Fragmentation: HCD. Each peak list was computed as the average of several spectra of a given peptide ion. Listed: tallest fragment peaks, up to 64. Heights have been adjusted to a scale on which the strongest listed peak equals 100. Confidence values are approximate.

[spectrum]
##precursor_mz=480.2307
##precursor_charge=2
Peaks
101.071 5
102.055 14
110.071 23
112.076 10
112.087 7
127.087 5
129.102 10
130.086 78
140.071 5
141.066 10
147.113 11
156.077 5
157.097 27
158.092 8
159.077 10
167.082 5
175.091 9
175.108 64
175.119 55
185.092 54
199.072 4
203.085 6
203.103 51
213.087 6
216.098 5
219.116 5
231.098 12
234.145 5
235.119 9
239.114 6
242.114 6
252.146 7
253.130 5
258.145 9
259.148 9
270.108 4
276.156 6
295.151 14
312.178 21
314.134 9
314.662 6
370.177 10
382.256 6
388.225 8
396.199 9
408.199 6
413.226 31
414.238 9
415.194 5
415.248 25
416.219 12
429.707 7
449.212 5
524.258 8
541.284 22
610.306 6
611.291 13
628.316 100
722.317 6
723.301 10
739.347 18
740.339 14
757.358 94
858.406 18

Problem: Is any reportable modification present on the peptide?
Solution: No, there is none to report.

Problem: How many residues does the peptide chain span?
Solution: 8 amino acid residues.

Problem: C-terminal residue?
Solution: Arginine, R.

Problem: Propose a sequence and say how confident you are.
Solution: TTESQTHR [0.99]

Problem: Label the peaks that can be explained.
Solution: 175.119 = y(1) | 312.178 = y(2) | 413.226 = y(3) | 541.284 = y(4) | 628.316 = y(5) | 314.662 = y(5)++ | 757.358 = y(6) | 858.406 = y(7) | 429.707 = y(7)++ | 203.103 = b(2) | 158.092 = y(1)-NH3 | 295.151 = y(2)-NH3 | 396.199 = y(3)-NH3 | 524.258 = y(4)-NH3 | 610.306 = y(5)-H2O | 611.291 = y(5)-NH3 | 739.347 = y(6)-H2O | 740.339 = y(6)-NH3 | 370.177 = y(6)-H2O++ | 185.092 = b(2)-H2O | 314.134 = b(3)-H2O | 175.108 = a(2) | 213.087 = internal TE-H2O | 216.098 = internal SQ | 231.098 = internal TE | 239.114 = internal TH | 101.071 = Q immonium | 102.055 = E immonium | 110.071 = H immonium | 112.087 = R-NH3 immonium

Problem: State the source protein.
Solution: Phospho-2-dehydro-3-deoxyheptonate aldolase, Tyr-sensitive (aroF, P00888), residues 167 to 174.

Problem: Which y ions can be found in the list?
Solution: y1, y2, y3, y4, y5, y6 and y7.